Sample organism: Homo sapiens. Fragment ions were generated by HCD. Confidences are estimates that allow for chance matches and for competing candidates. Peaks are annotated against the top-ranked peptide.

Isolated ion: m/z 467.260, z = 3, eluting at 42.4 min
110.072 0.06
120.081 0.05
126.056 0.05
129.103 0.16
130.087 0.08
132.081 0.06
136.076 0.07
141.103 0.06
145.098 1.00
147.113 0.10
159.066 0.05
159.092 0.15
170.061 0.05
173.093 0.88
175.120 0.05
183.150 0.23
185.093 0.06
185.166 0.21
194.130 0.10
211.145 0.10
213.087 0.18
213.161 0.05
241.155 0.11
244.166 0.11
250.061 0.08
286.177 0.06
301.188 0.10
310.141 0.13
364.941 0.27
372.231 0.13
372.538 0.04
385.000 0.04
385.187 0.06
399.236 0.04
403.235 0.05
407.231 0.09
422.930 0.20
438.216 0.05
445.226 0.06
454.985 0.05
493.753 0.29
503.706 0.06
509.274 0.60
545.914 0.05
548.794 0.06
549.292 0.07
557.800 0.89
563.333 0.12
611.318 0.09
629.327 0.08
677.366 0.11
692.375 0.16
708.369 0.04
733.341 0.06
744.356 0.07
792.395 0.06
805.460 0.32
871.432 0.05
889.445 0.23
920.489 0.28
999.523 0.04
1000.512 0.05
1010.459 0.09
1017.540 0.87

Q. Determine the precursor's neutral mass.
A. (m/z − 1.00728) × 3 = 1398.758 Da.

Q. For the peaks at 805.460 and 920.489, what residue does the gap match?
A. The distance between the peaks is 115.029, which fits the residue mass of aspartate (D), 115.027.

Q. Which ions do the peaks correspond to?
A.
y1 +K 147.11
y3 +PY 407.23
y4 +R 563.33
y5 +E 692.38
y6 +I 805.46
y6^2 403.24
y7 +D 920.49
y8 +P 1017.54
y8^2 509.27
y9^2 +P 557.80
b2 +TA 173.09
b3 +L 286.18
y1-H2O 129.10
y1-NH3 130.09
y8-H2O 999.52
y8-NH3 1000.51
y9-H2O^2 548.79
y9-NH3^2 549.29
a2 145.10
int. LP-CO 183.15
int. PD-CO 185.09
int. LP 211.15
int. PD 213.09
int. PPD 310.14
int. IER 399.24
int. PDIER 611.32
int. PPDIER 708.37
imm. Y 136.08

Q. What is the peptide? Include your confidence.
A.
- TALPPDIERPYK (near certain, 99%)

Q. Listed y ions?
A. y1, y3, y4, y5, y6, y7, y8 and y9.

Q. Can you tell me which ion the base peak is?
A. m/z 145.098 is a2: the first 2 residues (TA), charge 1+, minus CO.